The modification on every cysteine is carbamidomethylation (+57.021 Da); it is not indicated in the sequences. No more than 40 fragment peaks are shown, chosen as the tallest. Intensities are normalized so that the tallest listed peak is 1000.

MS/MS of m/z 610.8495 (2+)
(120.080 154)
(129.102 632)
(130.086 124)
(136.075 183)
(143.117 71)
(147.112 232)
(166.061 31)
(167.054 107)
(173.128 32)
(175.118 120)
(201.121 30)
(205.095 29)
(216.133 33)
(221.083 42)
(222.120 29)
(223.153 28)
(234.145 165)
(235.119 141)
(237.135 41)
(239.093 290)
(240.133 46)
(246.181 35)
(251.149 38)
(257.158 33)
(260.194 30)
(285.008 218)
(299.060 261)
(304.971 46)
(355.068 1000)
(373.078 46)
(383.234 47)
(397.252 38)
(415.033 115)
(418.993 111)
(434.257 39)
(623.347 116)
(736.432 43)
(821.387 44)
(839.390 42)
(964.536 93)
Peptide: KQLDLPEHLK
Est. probability: 99%
Modified residues: none
Formula: C55H93N15O16
Calculated mass: 1219.6925 Da
Precursor error: -6.6 ppm
Explained intensity: 28%
Protein match: Riboflavin kinase (Rfk, Q8CFV9)
Neutral mass: 1219.684 Da
Peak labels:
(120.080 154) = unassigned
(129.102 632) = y1-H2O+
(130.086 124) = y1-NH3+
(136.075 183) = unassigned
(143.117 71) = unassigned
(147.112 232) = y1+
(166.061 31) = unassigned
(167.054 107) = unassigned
(173.128 32) = unassigned
(175.118 120) = unassigned
(201.121 30) = unassigned
(205.095 29) = unassigned
(216.133 33) = unassigned
(221.083 42) = unassigned
(222.120 29) = unassigned
(223.153 28) = unassigned
(234.145 165) = unassigned
(235.119 141) = unassigned
(237.135 41) = unassigned
(239.093 290) = unassigned
(240.133 46) = b2-NH3+
(246.181 35) = unassigned
(251.149 38) = unassigned
(257.158 33) = b2+
(260.194 30) = y2+
(285.008 218) = unassigned
(299.060 261) = unassigned
(304.971 46) = unassigned
(355.068 1000) = unassigned
(373.078 46) = unassigned
(383.234 47) = unassigned
(397.252 38) = y3+
(415.033 115) = unassigned
(418.993 111) = unassigned
(434.257 39) = unassigned
(623.347 116) = y5+
(736.432 43) = y6+
(821.387 44) = unassigned
(839.390 42) = unassigned
(964.536 93) = y8+

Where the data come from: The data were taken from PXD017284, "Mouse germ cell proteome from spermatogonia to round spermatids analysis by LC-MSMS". The biological material was derived from Mus musculus. The digest was prepared with trypsin. Spectra were recorded on Q Exactive HF using HCD fragmentation.